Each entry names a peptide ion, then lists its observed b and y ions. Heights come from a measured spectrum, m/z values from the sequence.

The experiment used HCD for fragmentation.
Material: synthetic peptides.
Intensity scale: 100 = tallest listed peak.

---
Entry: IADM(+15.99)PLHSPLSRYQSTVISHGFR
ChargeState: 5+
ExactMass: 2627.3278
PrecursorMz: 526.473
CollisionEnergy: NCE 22
masses: [175.119, 185.128, 258.638, 300.155, 302.154, 322.187, 358.696, 379.209, 397.697, 408.230, 441.213, 447.191, 502.270, 513.267, 516.268, 544.244, 583.313, 603.300, 605.302, 638.324, 658.010, 716.384, 728.055]
heights: [2, 100, 9, 10, 10, 2, 7, 17, 8, 2, 14, 4, 5, 3, 13, 3, 91, 21, 3, 3, 20, 6, 33]
annotation: ["y1", "b2", "y4²⁺", "b3", "y5²⁺", "y2", "y6²⁺", "y3", "b7²⁺", "y7²⁺", "b8²⁺", "b4", "y9²⁺", "y13³⁺", "y4", "b5", "y15³⁺", "y5", "b16³⁺", "b17³⁺", "y17³⁺", "y6", "y19³⁺"]

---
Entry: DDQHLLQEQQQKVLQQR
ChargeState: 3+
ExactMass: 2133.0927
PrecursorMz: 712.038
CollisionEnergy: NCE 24
masses: [175.119, 231.061, 303.178, 359.120, 386.245, 425.706, 431.236, 450.275, 490.228, 496.179, 514.304, 544.320, 554.257, 578.333, 609.263, 618.286, 642.855, 643.389, 682.315, 706.884, 722.347, 746.363, 763.426, 771.484, 795.897, 819.968, 850.405, 852.439, 888.497, 899.542, 952.527, 979.448, 1027.601, 1107.506, 1235.565, 1363.624]
heights: [8, 5, 6, 4, 6, 3, 8, 4, 6, 31, 4, 27, 3, 17, 38, 5, 18, 40, 3, 40, 24, 3, 100, 23, 14, 68, 13, 3, 40, 12, 3, 14, 4, 8, 7, 4]
annotation: ["y1", "b2", "y2", "b3", "y6²⁺", "b7²⁺", "y3", "y7²⁺", "b8²⁺", "b4", "y8²⁺", "y4", "b9²⁺", "y9²⁺", "b5", "b10²⁺", "y10²⁺", "y5", "b11²⁺", "y11²⁺", "b6", "b12²⁺", "y12²⁺", "y6", "b13²⁺", "y13²⁺", "b7", "b14²⁺", "y14²⁺", "y7", "y15²⁺", "b8", "y8", "b9", "b10", "b11"]

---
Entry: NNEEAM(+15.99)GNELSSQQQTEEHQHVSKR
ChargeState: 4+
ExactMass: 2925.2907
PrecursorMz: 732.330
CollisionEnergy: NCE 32
masses: [175.119, 229.093, 303.214, 358.136, 390.246, 446.249, 487.178, 489.314, 510.770, 558.215, 574.615, 575.292, 603.626, 625.815, 626.373, 641.321, 689.845, 705.251, 753.874, 762.272, 790.368, 814.047, 817.903, 861.419, 876.315, 891.491, 904.935, 961.477, 1005.358, 1020.533, 1025.999, 1083.020, 1111.531, 1149.576, 1250.624]
heights: [12, 21, 1, 11, 14, 6, 9, 5, 6, 7, 4, 7, 5, 21, 6, 2, 13, 6, 26, 3, 3, 3, 12, 49, 3, 6, 100, 30, 16, 5, 13, 5, 10, 3, 5]
annotation: ["y1", "b2", "y2", "b3", "y3", "y7²⁺", "b4", "y4", "y8²⁺", "b5", "y14³⁺", "y9²⁺", "y15³⁺", "y10²⁺", "y5", "y16³⁺", "y11²⁺", "b6", "y12²⁺", "b7", "y20³⁺", "y21³⁺", "y13²⁺", "y14²⁺", "b8", "y7", "y15²⁺", "y16²⁺", "b9", "y8", "y17²⁺", "y18²⁺", "y19²⁺", "y9", "y10"]

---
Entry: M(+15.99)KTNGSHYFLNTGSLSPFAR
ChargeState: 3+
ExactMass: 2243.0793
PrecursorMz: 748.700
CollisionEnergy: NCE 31
masses: [175.119, 276.138, 386.674, 468.206, 490.277, 541.740, 577.309, 598.282, 655.303, 690.393, 734.338, 777.425, 834.447, 935.495, 984.982, 1049.537, 1162.621, 1309.690]
heights: [41, 32, 49, 53, 56, 41, 44, 33, 31, 25, 24, 32, 100, 45, 24, 79, 46, 31]
annotation: ["y1", "b2", "b7²⁺", "b8²⁺", "y4", "b9²⁺", "y5", "b10²⁺", "b11²⁺", "y6", "b13²⁺", "y7", "y8", "y9", "y18²⁺", "y10", "y11", "y12"]

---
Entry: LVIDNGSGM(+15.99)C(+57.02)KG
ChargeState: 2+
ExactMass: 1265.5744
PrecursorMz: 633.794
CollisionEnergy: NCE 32
masses: [204.134, 213.160, 326.244, 364.165, 413.663, 441.271, 511.200, 527.718, 568.222, 655.254, 712.275, 826.318, 941.345, 1054.429, 1153.498]
heights: [6, 98, 4, 14, 2, 5, 5, 6, 14, 14, 36, 50, 92, 100, 8]
annotation: ["y2", "b2", "b3", "y3", "y8²⁺", "b4", "y4", "y10²⁺", "y5", "y6", "y7", "y8", "y9", "y10", "y11"]

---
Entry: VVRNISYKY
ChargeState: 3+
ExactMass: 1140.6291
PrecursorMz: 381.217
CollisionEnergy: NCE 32
masses: [178.126, 182.081, 199.144, 235.148, 280.639, 310.176, 355.245, 469.288, 472.253, 473.239, 521.788, 560.271, 582.372, 669.404, 832.468]
heights: [1, 27, 9, 4, 1, 80, 36, 100, 12, 13, 15, 21, 10, 4, 2]
annotation: ["b3²⁺", "y1", "b2", "b4²⁺", "y4²⁺", "y2", "b3", "b4", "y7²⁺", "y3", "y8²⁺", "y4", "b5", "b6", "b7"]

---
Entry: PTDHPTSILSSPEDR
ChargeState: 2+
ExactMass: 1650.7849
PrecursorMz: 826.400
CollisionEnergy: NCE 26
masses: [175.119, 290.146, 314.135, 451.194, 516.241, 548.246, 601.307, 603.273, 649.294, 669.836, 681.830, 690.305, 727.350, 736.326, 777.873, 803.389, 849.410, 916.473, 962.494, 1003.505, 1104.553, 1136.558, 1201.606, 1362.654, 1477.681]
heights: [17, 13, 5, 59, 11, 3, 5, 9, 2, 27, 2, 16, 17, 3, 11, 23, 9, 8, 10, 9, 10, 5, 100, 5, 6]
annotation: ["y1", "y2", "b3", "b4", "y4", "b5", "y11²⁺", "y5", "b6", "y12²⁺", "b13²⁺", "y6", "y13²⁺", "b7", "y14²⁺", "y7", "b8", "y8", "b9", "y9", "y10", "b11", "y11", "b13", "b14"]

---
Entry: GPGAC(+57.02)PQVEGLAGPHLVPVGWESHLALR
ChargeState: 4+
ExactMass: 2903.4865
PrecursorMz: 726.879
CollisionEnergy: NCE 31
masses: [155.081, 175.119, 212.103, 283.140, 288.203, 305.195, 348.711, 359.240, 413.233, 443.171, 472.324, 506.272, 534.783, 538.635, 540.224, 570.986, 584.317, 589.993, 609.383, 613.672, 632.844, 651.367, 668.282, 670.374, 682.378, 696.415, 713.388, 714.838, 738.920, 746.411, 767.350, 771.380, 789.097, 807.449, 811.730, 820.914, 821.448, 825.458, 855.976, 869.441, 874.792, 884.486, 918.975, 920.005, 947.486, 953.415, 976.547, 1005.058, 1011.537, 1040.525, 1066.499, 1068.558, 1069.579, 1105.047, 1119.113, 1167.627, 1183.142, 1194.557, 1217.092, 1231.669, 1264.680, 1363.748, 1640.821]
heights: [29, 18, 44, 69, 6, 19, 33, 27, 10, 100, 34, 8, 16, 3, 2, 8, 3, 10, 19, 6, 56, 2, 4, 10, 13, 38, 28, 9, 3, 8, 4, 7, 3, 6, 3, 17, 85, 17, 3, 6, 16, 10, 4, 10, 10, 3, 2, 10, 4, 3, 2, 10, 23, 2, 17, 3, 3, 2, 2, 7, 51, 7, 2]
annotation: ["b2", "y1", "b3", "b4", "y2", "y5²⁺", "y6²⁺", "y3", "y7²⁺", "b5", "y4", "y8²⁺", "y9²⁺", "y14³⁺", "b6", "y15³⁺", "y10²⁺", "y16³⁺", "y5", "y17³⁺", "y11²⁺", "y18³⁺", "b7", "y19³⁺", "y12²⁺", "y6", "y20³⁺", "b15²⁺", "y13²⁺", "y21³⁺", "b8", "b16²⁺", "y22³⁺", "y14²⁺", "b24³⁺", "b17²⁺", "y23³⁺", "y7", "y15²⁺", "b18²⁺", "y24³⁺", "y16²⁺", "b19²⁺", "y17²⁺", "b20²⁺", "b10", "y18²⁺", "y19²⁺", "y8", "b21²⁺", "b11", "y9", "y20²⁺", "b22²⁺", "y21²⁺", "y10", "y22²⁺", "b13", "b24²⁺", "y23²⁺", "y11", "y12", "b17"]

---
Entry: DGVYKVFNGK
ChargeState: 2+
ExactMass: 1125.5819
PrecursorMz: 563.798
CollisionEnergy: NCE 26
masses: [147.113, 173.056, 204.134, 272.124, 318.177, 428.240, 435.187, 465.246, 477.774, 506.285, 662.351, 692.409, 809.419, 855.472, 923.462, 980.484]
heights: [60, 10, 32, 58, 25, 43, 18, 39, 39, 100, 26, 63, 14, 90, 12, 13]
annotation: ["y1", "b2", "y2", "b3", "y3", "y7²⁺", "b4", "y4", "y8²⁺", "y9²⁺", "b6", "y6", "b7", "y7", "b8", "b9"]